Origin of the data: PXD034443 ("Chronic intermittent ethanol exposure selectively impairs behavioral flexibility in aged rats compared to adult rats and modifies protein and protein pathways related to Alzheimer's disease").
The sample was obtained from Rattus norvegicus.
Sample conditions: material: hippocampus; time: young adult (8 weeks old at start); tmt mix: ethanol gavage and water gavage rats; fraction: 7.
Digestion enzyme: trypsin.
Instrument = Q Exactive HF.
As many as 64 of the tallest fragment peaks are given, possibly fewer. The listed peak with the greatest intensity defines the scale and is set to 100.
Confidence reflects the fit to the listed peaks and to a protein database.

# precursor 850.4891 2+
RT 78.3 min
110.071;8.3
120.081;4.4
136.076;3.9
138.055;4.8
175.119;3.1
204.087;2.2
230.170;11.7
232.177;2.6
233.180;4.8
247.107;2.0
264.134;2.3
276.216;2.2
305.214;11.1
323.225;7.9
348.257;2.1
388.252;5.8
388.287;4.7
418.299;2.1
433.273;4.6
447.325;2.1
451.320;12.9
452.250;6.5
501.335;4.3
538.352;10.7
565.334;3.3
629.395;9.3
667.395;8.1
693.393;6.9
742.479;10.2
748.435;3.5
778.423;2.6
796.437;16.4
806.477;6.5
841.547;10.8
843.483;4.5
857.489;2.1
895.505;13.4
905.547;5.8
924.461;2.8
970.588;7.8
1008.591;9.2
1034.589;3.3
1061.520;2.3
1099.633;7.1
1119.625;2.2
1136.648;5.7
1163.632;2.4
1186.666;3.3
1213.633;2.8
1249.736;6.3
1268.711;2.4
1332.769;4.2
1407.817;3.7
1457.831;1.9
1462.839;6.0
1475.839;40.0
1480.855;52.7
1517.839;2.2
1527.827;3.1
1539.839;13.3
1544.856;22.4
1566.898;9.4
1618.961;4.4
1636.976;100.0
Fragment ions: {"451.320": "y_1", "305.214": "intact tag", "433.273": "b_1", "843.483": "b_5", "120.081": "immonium F", "857.489": "y_4"}
What it could be:
1. [TMTpro]-QPEAIVFC[Carbamidomethyl]K[TMTpro] (0.90)
Modifications: a TMTpro tag on the N-terminus, carbamidomethylation on C8 and a TMTpro tag on K9; Molecular formula: C65[13C]14H128N14[15N]4O20S; Precursor error: +0.7 ppm; Matched intensity: 7%; Bonds covered: 3 of 8; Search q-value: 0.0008; Protein: E3 ubiquitin-protein ligase listerin (Ltn1, F1M9Q3); Residues: 210-218; Taxon: Rattus norvegicus; Neutral mass: 1698.964 Da; Stretches of unproven order: P2-I5, V6-C8